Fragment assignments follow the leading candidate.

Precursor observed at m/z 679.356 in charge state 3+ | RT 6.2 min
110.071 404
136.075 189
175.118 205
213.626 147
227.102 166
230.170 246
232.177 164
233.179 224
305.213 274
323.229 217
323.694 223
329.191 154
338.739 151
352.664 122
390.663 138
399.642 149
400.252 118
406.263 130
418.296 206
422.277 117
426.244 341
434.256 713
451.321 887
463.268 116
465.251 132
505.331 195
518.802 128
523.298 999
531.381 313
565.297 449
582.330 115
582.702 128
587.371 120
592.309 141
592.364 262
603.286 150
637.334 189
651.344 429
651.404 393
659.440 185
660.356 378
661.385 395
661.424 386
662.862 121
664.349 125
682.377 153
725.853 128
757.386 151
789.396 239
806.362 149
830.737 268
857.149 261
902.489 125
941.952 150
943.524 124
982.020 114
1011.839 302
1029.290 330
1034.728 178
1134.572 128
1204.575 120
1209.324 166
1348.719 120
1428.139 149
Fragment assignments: y1 +R 175.118, y3 +PG 329.191, y4 +P 426.244, y4^2+ 213.626, y5 +P 523.298, y6 +H 660.356, y7 +E 789.396, y8 +I 902.489, b1 +[TMTpro]-I 418.296, b2 +L 531.381, b3 +Q 659.440, b7 1134.572, b10^2+ +IEH 757.386, imm(H) 110.071, tag ion 305.213
Shortlist:
1. [TMTpro]-ILQC[Carbamidomethyl]AEDIEHPPPGR | 0.99
Chemical formula: C82[13C]7H143N23[15N]2O27S
Explained intensity: 29%
Protein: Transgelin-3 (TAGLN3, Q9UI15)
Organism: Homo sapiens
Precursor neutral mass: 2035.046 Da
Specificity: one end was not made by the enzyme
Order not shown by the fragments: C4-D7, P13-G14

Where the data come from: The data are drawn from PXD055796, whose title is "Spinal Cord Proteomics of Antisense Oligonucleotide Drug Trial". The sample was obtained from Homo sapiens. Recorded for this sample: run type: fraction series; material: spinal cord tissue; extract: high-pH reversed-phase peptide fraction; fraction: 62. The digestion used trypsin. Acquired on Orbitrap Astral with HCD.